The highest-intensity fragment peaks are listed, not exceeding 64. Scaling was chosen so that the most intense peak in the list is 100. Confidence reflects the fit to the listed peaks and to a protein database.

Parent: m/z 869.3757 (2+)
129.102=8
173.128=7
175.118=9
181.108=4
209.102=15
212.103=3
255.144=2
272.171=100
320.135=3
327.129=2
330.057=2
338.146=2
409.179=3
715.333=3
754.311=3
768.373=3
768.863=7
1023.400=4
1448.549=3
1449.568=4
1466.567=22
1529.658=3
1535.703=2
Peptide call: HAEASGGSGPGDSGPSDPR
Certainty: 90%
Mods: none
Molecular formula: C68H104N24O30
Theoretical neutral mass: 1736.7350 Da
Mass error: +1.1 ppm
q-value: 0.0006
Observed mass: 1736.737 Da
Marked peaks:
| m/z | ion |
|---|---|
| 175.118 | y1 |
| 181.108 | a2 |
| 209.102 | b2 |
| 212.103 | int(GPG) |
| 255.144 | y2-NH3 |
| 272.171 | y2 |
| 320.135 | b3-H2O |
| 327.129 | int(GPGD) |
| 338.146 | b3 |
| 409.179 | b4 |
| 715.333 | y7 |
| 754.311 | b9 |
| 1023.400 | b12 |
| 1448.549 | b17-H2O |
| 1466.567 | b17 |
| 1529.658 | y17 |

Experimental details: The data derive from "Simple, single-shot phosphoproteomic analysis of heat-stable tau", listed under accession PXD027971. The study covers Macaca mulatta and Rattus norvegicus. Recorded for this sample: material: dorsolateral prefrontal cortex; time: 25.3 years of age; age group: aged; extract: heat-stable fraction, total lysate (unenriched). The peptides result from digestion with trypsin. Spectra were acquired on Q Exactive.